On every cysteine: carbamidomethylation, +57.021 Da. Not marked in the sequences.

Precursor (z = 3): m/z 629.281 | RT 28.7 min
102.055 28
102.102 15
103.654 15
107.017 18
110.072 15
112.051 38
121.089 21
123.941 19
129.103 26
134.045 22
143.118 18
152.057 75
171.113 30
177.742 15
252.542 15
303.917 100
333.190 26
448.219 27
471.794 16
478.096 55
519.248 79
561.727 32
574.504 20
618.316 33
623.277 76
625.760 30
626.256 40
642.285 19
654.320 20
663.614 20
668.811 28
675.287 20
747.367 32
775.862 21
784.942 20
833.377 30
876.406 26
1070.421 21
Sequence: QHRESGEGEEEVADSAR
Reliability: probable
PTMs: none | Monoisotopic mass: 1884.8198 Da | Share of listed intensity explained: 40% | Bonds covered: 6 of 16 | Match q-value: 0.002 | Observed mass: 1884.821 Da | Residues the ladder does not order: Q1-E9, S15-R17
Labelled peaks: 333.190: y3, 448.219: y4, 519.248: y5, 618.316: y6, 747.367: y7, 876.406: y8, 561.727: b10-NH3 2+, 625.760: b11-H2O 2+, 626.256: b11-NH3 2+, 675.287: b12-H2O 2+, 623.277: precursor-H2O 3+, 102.055: immonium E, 110.072: immonium H

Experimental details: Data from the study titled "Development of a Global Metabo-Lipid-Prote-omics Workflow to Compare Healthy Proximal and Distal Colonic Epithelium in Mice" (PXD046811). The sample was sourced from Mus musculus. Sample details: genotype: wild type; health: healthy. Digestion: trypsin. The measurements used Q Exactive HF-X as the mass spectrometer and HCD for fragmentation.